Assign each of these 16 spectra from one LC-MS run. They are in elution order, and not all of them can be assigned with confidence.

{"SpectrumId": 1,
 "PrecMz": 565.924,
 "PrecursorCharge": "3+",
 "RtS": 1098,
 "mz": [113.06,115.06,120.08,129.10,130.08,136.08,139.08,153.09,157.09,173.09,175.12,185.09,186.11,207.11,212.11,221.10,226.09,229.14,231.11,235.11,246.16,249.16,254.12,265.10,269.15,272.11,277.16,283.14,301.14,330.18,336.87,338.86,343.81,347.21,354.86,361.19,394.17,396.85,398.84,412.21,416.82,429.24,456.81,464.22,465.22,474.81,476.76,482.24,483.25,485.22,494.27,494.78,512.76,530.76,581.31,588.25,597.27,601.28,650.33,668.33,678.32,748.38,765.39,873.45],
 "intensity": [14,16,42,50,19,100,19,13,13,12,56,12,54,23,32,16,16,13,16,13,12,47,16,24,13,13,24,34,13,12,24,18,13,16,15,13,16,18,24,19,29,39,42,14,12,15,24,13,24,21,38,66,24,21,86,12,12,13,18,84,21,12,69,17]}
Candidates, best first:
1. ENGKADSDNPSSFTAR [highly likely, 90%]
Intensity explained: 24%
Fragment matches:
120.08 imm F
246.16 y2
330.18 y3-17
482.24 b5-18
494.27 y4
581.31 y5
597.27 b6-18
650.33 y6-18
668.33 y6
748.38 y7-17
765.39 y7

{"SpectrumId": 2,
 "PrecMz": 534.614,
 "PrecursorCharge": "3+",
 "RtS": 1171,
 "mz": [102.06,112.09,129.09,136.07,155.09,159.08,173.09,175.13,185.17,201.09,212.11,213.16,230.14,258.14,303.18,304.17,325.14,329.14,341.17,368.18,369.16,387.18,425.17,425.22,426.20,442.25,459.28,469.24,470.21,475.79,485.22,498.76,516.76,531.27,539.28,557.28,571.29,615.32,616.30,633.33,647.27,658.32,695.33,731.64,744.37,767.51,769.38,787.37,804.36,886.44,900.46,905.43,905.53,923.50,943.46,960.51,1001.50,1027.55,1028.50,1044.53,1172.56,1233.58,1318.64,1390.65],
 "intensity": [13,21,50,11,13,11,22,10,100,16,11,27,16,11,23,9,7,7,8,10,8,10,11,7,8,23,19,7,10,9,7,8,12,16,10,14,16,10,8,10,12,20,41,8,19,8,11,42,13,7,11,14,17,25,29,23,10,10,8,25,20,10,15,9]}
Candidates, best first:
1. LVAEQTGVETDRAGR [highly likely, 90%]
Intensity explained: 48%
Fragment matches:
112.09 imm R-17
173.09 internal AE-28
185.17 a2
201.09 internal AE
213.16 b2
230.14 y4(2+)
303.18 y3
442.25 y4-17
459.28 y4
531.27 y10(2+)
557.28 y5-17
658.32 y6-17
695.33 y13(2+)
787.37 y7-17
886.44 y8-17
943.46 y9-17
1044.53 y10-17
1172.56 y11-17
1318.64 y12

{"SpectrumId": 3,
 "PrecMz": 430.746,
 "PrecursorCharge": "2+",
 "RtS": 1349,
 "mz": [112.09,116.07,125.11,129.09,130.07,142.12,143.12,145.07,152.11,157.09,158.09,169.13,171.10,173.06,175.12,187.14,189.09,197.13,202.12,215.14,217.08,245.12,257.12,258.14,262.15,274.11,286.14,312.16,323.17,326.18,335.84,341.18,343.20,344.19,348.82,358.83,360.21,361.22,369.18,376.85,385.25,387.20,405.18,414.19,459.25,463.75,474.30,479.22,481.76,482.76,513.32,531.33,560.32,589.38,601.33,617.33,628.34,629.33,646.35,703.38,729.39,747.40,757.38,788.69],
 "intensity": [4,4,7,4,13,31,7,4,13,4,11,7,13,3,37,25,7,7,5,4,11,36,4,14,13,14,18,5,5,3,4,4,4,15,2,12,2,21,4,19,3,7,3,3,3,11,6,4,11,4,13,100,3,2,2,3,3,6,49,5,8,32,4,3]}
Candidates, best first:
1. LTDGIVSR [almost certain, 99%]
Intensity explained: 63%
Fragment matches:
112.09 imm R-17
158.09 y1-17
175.12 y1
187.14 a2
189.09 internal TD-28
197.13 b2-18
215.14 b2
217.08 internal TD
245.12 y2-17
262.15 y2
274.11 internal TDG
286.14 internal DGI
344.19 y3-17
361.22 y3
369.18 b4-18
474.30 y4
513.32 y5-18
531.33 y5
628.34 y6-18
629.33 y6-17
646.35 y6
729.39 y7-18
747.40 y7

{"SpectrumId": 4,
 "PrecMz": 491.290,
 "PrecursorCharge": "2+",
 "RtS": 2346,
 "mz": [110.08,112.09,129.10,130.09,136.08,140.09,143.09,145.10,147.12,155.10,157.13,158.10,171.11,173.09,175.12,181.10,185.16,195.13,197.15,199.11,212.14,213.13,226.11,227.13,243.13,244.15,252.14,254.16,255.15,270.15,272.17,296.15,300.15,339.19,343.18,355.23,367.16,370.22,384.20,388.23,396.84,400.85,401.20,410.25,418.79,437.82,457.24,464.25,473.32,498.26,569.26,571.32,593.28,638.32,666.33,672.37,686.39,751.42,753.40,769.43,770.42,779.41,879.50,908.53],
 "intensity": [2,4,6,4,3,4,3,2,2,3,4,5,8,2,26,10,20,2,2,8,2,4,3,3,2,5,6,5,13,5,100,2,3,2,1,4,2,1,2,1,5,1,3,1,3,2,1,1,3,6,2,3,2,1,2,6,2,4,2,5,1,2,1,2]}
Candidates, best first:
1. IVPTALDPR [almost certain, 99%]
Intensity explained: 60%
Fragment matches:
112.09 imm R-17
145.10 internal TA-28
158.10 y1-17
173.09 internal TA
175.12 y1
185.16 a2
252.14 internal PTA-18
254.16 y2-18
255.15 y2-17
270.15 internal PTA
272.17 y2
498.26 internal PTALD
571.32 y5
672.37 y6
751.42 y7-18
769.43 y7

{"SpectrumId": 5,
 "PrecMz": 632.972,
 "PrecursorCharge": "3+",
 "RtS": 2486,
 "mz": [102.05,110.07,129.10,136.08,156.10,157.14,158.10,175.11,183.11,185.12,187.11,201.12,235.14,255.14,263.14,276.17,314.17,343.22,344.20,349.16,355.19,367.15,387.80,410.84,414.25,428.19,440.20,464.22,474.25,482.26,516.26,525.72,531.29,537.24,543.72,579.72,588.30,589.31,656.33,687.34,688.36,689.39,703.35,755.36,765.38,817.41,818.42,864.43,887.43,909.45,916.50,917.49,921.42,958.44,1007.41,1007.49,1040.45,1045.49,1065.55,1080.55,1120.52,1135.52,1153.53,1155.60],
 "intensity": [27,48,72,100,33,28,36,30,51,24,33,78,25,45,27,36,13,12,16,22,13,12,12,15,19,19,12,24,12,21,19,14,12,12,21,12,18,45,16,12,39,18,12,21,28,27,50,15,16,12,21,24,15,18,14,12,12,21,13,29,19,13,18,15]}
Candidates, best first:
1. KFARTLDDEETMSPTR [about even, 50%]
2. SLWRASREFGSNMAER [less likely, 5%]
Fragment matches (best match):
102.05 imm E
187.11 y3(2+)
276.17 b2
474.25 b8(2+)

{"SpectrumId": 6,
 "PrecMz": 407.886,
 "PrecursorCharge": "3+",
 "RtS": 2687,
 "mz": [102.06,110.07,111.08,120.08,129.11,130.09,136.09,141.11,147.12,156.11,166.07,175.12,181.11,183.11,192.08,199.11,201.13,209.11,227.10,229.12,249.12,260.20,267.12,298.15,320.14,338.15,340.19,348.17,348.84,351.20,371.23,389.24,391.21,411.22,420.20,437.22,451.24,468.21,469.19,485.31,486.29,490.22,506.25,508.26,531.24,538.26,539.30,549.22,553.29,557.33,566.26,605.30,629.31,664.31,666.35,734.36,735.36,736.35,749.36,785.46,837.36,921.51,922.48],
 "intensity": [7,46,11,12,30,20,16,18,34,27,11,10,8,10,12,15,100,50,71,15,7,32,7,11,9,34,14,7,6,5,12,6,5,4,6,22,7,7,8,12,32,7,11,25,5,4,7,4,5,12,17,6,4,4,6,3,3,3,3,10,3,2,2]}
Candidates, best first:
1. DIAHEVAPEIK [almost certain, 99%]
Intensity explained: 38%
Fragment matches:
110.07 imm H
147.12 y1
201.13 a2
229.12 b2
260.20 y2
340.19 internal PEI
371.23 y3-18
389.24 y3
411.22 internal APEI
437.22 b4
486.29 y4
538.26 b10(2+)
557.33 y5
566.26 b5
736.35 b7
922.48 y8

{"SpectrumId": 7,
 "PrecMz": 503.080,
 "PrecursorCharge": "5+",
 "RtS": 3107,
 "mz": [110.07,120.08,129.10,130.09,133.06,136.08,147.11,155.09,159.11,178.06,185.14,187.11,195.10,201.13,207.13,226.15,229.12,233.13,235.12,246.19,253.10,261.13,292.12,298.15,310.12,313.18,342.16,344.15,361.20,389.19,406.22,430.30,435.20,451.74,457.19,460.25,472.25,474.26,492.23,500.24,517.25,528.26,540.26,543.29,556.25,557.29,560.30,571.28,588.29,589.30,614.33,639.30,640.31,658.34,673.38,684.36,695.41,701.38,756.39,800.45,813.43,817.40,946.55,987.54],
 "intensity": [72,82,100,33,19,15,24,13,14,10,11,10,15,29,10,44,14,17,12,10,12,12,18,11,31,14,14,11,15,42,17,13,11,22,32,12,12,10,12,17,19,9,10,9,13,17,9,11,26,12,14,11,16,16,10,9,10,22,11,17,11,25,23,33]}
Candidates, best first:
1. FGHDVTVKDIDLPKPGPHQALVK [highly likely, 90%]
Intensity explained: 38%
Fragment matches:
110.07 imm H
120.08 imm F
129.10 y1-18
130.09 y1-17
147.11 y1
310.12 internal GHD
342.16 b3
430.30 y4
517.25 internal PGPHQ
528.26 a5
556.25 b5
588.29 internal PGPHQA
639.30 b6-18
695.41 y6
946.55 y9

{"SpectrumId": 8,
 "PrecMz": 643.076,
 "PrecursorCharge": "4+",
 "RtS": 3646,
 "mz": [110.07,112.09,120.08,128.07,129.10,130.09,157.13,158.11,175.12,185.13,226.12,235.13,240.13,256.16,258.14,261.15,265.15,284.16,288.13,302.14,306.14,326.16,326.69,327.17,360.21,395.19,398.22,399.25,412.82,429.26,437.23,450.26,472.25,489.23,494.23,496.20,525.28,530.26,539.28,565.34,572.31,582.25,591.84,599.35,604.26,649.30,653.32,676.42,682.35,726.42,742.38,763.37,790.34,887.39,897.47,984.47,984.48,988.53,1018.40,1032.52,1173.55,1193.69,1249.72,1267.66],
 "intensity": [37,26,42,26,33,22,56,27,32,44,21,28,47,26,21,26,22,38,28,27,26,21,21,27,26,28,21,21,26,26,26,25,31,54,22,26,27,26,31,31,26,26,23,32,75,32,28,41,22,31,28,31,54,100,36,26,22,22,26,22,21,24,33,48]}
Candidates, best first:
1. IATGFIADHPHLLQAPPADDEQGR [highly likely, 90%]
Intensity explained: 22%
Fragment matches:
110.07 imm H
120.08 imm F
175.12 y1
185.13 b2
472.25 b5-18
604.26 y5
790.34 y7
887.39 y8
1032.52 b20-17(2+)

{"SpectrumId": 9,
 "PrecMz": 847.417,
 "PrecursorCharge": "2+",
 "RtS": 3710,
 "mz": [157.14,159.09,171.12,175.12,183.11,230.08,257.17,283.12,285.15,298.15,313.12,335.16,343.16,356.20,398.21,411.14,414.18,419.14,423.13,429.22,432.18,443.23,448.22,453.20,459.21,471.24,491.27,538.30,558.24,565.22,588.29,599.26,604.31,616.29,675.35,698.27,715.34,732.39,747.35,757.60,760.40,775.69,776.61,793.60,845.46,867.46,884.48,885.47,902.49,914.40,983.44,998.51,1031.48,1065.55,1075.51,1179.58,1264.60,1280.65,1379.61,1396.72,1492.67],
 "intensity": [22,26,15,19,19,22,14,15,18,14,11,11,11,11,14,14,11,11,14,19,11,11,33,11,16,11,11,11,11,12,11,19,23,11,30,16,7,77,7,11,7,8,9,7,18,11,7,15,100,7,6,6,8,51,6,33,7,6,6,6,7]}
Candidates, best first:
1. IANDTNYGLGAGVWSR [almost certain, 99%]
Intensity explained: 51%
Fragment matches:
157.14 a2
159.09 imm W
175.12 y1
230.08 internal ND
443.23 y9-17(2+)
448.22 y3
604.31 y5
675.35 y6
715.34 y7-17
732.39 y7
845.46 y8
884.48 y9-18
885.47 y9-17
902.49 y9
1065.55 y10
1179.58 y11
1280.65 y12
1492.67 y14-17

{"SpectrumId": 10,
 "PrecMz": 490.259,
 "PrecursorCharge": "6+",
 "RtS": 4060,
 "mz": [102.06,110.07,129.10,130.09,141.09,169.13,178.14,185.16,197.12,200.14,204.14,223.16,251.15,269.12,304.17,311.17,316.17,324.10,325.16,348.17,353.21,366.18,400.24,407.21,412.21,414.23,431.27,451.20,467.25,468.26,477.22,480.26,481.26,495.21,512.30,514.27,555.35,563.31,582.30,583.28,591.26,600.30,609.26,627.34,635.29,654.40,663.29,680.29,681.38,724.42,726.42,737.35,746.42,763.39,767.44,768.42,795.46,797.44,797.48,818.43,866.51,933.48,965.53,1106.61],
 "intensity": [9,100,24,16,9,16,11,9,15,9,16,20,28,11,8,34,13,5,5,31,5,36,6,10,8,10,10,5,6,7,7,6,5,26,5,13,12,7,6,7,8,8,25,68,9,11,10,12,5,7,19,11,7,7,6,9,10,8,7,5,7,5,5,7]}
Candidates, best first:
1. HLDENAVLERIDPAKDADGLHPVNLGK [about even, 60%]
Fragment matches:
102.06 imm E
110.07 imm H
129.10 y1-18
130.09 y1-17
223.16 a2
251.15 b2
311.17 internal PVN
348.17 b3-18
366.18 b3
414.23 y4-17
431.27 y4
477.22 b4-18
495.21 b4
591.26 b5-18
609.26 b5
663.29 b6-17
680.29 b6

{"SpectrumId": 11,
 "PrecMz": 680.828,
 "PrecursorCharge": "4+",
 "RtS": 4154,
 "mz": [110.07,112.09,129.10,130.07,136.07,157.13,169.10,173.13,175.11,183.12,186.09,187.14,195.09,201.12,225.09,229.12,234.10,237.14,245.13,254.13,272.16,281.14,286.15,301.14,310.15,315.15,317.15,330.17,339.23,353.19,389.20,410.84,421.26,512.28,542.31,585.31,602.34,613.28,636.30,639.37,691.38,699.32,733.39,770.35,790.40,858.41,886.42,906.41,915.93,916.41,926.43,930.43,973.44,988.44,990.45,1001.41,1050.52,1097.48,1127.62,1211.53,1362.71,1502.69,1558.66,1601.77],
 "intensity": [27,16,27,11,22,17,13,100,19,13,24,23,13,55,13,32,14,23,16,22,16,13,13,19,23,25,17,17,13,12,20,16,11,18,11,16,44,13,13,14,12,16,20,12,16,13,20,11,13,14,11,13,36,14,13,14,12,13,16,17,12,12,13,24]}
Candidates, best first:
1. TVLDLGQYDITMVGSHGSEDSSRPR [highly likely, 90%]
Intensity explained: 32%
Fragment matches:
112.09 imm R-17
173.13 a2
183.12 b2-18
201.12 b2
330.17 internal DIT
542.31 b5
585.31 y5-17
602.34 y5
636.30 y12(2+)
858.41 y16(2+)
915.93 y17(2+)
916.41 y8-17
973.44 y9-17
988.44 y18-18(2+)
990.45 y9

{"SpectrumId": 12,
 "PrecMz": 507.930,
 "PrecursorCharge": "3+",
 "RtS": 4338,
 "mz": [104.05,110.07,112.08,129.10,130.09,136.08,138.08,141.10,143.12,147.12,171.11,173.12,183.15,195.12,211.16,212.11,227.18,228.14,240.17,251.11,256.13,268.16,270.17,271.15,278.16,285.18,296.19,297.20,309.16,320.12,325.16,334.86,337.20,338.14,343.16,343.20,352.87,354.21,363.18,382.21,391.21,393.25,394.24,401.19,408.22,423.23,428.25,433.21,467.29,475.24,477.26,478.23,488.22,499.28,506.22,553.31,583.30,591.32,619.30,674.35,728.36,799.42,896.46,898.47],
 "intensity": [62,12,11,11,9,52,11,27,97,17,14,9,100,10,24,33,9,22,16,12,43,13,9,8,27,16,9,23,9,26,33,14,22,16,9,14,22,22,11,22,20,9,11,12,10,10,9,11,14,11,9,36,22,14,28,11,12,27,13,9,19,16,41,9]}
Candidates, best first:
1. GIGGPIMPASSYLMK [highly likely, 90%]
Intensity explained: 36%
Fragment matches:
104.05 imm M
129.10 y1-18
130.09 y1-17
136.08 imm Y
143.12 a2
147.12 y1
171.11 b2
228.14 b3
256.13 internal PAS
278.16 y2
382.21 b5
391.21 y7-18(2+)
728.36 y6
799.42 y7
896.46 y8

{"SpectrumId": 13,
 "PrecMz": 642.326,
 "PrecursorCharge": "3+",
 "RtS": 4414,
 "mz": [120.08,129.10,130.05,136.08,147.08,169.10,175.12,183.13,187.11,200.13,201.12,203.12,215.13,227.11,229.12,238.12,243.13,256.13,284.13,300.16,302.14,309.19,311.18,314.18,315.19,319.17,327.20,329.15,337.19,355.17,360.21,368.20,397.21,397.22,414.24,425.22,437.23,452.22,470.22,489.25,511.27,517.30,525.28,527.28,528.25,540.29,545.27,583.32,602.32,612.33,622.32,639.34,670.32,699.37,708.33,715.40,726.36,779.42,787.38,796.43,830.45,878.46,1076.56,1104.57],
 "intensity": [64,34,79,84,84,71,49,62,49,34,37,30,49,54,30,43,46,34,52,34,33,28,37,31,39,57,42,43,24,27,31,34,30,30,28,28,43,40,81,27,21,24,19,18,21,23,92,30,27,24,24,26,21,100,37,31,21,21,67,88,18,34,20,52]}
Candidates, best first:
1. MVLDRGDLFGIYPEGSR [highly likely, 90%]
Intensity explained: 23%
Fragment matches:
120.08 imm F
136.08 imm Y
175.12 y1
203.12 a2
319.17 y3
528.25 y5-17
545.27 y5
708.33 y6
787.38 b7
878.46 y8
1076.56 a10
1104.57 b10

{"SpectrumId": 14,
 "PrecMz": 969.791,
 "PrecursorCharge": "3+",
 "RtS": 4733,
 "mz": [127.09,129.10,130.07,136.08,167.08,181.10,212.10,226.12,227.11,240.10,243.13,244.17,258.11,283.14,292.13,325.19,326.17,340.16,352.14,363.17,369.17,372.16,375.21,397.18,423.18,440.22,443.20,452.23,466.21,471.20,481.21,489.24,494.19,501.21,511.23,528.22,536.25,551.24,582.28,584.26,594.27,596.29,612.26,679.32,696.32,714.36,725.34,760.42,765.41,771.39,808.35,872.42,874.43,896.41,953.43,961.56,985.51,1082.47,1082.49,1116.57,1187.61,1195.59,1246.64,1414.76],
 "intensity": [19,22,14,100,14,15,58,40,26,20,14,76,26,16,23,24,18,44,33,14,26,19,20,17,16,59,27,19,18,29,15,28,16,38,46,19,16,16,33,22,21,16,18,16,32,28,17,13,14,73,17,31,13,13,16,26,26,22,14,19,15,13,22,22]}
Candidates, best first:
1. YAPNLDAANEQEIYQAMLTGPQNMPK [highly likely, 90%]
Intensity explained: 37%
Fragment matches:
129.10 y1-18
136.08 imm Y
244.17 y2
258.11 internal DAA
283.14 internal APN
340.16 internal PQN
363.17 internal YQA
375.21 y3
440.22 internal PNLD
489.24 y4
714.36 y6
771.39 y7
872.42 y8
985.51 y9
1116.57 y10
1187.61 y11

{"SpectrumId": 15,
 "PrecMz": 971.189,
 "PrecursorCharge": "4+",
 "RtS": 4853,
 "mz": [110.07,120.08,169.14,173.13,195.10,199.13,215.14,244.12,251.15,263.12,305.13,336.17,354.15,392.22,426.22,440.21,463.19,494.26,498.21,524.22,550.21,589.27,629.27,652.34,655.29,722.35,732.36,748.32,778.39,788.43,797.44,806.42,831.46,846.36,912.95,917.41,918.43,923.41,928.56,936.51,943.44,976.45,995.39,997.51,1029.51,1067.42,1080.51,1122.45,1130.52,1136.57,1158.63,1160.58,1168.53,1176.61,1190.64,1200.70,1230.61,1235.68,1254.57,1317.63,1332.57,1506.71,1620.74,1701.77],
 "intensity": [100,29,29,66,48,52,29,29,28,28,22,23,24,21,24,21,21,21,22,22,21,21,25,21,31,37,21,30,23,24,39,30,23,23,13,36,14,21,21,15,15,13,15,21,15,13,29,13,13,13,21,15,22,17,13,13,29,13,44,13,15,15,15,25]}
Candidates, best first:
1. SLMGDEEFDQMLDTHLLSAEDLHSSNTTHFFASR [about even, 60%]
Fragment matches:
110.07 imm H
120.08 imm F
173.13 a2
1080.51 y9
1254.57 y11
1701.77 b30(2+)

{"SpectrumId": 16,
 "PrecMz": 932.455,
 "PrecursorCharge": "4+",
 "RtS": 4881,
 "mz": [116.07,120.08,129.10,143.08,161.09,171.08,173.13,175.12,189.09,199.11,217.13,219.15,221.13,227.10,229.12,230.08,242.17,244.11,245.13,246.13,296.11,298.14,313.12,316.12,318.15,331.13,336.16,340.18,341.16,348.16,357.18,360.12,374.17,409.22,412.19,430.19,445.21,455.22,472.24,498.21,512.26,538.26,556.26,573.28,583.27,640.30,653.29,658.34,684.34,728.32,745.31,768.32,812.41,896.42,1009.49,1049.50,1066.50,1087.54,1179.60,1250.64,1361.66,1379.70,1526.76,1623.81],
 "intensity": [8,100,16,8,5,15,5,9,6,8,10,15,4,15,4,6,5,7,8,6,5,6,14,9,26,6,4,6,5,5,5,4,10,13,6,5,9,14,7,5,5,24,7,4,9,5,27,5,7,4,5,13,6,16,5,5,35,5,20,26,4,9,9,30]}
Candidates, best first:
1. STFVNDTVEDAIKTPELDQPFEALGLKDDEYAR [highly likely, 90%]
Intensity explained: 71%
Fragment matches:
120.08 imm F
161.09 a2
171.08 b2-18
175.12 y1
189.09 b2
217.13 internal PF-28
227.10 internal PE
229.12 internal VE
230.08 internal ND
245.13 internal PF
316.12 internal EDA
318.15 b3-18
336.16 b3
357.18 internal LDQ
374.17 internal PFE
409.22 y3
445.21 internal PFEA
455.22 internal PELD
472.24 internal LKDD
538.26 y4
653.29 y5
768.32 y6
812.41 y14(2+)
896.42 y7
1009.49 y8
1049.50 y9-17
1066.50 y9
1179.60 y10
1250.64 y11
1361.66 y12-18
1379.70 y12
1526.76 y13
1623.81 y14

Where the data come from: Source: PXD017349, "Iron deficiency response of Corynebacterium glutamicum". The sample was sourced from Corynebacterium glutamicum ATCC 13032. The study examines how the soil bacterium Corynebacterium glutamicum adjusts its proteome to iron limitation during growth in glucose minimal medium. Wild-type cells were grown with regular (36 µM) or low (1 µM) iron in biological triplicates, with technical replicates, and harvested in late exponential phase. They were analysed by shotgun nanoLC-MS/MS and SWATH-MS quantification. Cells disrupted by bead beating; soluble proteins digested in solution with trypsin; ultrafiltered through a 10 kDa filter; nanoLC-MS/MS shotgun (DDA) and SWATH-MS on a TripleTOF 6600. Recorded for this sample: strain: ATCC 13032; genotype: wild type; material: cells; medium: glucose minimal medium; time: late exponential phase; treatment: regular iron; dose: 36 µM iron. The proteins had been digested by trypsin. The instrument in this experiment was TripleTOF 6600.